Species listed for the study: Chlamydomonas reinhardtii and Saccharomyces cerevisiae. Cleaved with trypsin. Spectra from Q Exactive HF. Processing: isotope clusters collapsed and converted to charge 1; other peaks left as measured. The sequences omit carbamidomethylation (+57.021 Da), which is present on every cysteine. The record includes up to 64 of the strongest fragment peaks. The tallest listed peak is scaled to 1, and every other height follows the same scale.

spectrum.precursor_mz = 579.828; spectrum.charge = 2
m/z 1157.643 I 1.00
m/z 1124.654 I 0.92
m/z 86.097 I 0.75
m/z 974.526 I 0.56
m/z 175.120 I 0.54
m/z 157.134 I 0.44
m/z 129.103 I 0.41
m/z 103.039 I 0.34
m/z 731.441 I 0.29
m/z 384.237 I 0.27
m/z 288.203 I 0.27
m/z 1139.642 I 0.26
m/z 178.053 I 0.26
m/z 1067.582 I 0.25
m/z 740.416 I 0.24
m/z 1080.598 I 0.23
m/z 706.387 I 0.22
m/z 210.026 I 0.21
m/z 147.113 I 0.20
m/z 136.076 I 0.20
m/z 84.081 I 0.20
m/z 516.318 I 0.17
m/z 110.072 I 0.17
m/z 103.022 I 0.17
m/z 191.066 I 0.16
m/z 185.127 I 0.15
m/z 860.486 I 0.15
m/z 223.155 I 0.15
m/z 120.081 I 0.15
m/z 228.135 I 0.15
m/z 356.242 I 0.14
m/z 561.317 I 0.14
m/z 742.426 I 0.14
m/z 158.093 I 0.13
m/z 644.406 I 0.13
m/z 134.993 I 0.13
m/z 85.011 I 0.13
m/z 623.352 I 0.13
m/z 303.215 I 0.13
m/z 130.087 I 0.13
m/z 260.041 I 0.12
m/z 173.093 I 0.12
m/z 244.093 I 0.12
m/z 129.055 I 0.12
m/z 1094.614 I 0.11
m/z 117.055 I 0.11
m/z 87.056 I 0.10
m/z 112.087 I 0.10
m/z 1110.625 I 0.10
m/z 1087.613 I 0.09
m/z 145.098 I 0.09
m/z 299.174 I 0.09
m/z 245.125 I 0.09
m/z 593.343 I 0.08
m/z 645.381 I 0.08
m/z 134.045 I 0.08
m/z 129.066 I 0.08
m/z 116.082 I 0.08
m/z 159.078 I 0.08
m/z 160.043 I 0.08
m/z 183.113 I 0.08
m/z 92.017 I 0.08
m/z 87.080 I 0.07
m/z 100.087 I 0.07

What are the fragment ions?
{"imm. K-NH3": 84.08, "imm. L/I": 86.10, "imm. N": 87.06, "imm. R-NH3": 112.09, "a2+": 157.13, "y1-NH3+": 158.09, "y1+": 175.12, "b2+": 185.13, "y2+": 288.20, "b3+": 299.17, "y4+": 516.32, "y5+": 644.41, "y6+": 731.44, "y7+": 860.49, "y8+": 974.53, "y9+": 1087.61}

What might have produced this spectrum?
ALNESKVEIR [0.99]

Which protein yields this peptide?
Glucose-6-phosphate 1-dehydrogenase (ZWF1, P11412, Saccharomyces cerevisiae), residues 344 to 353.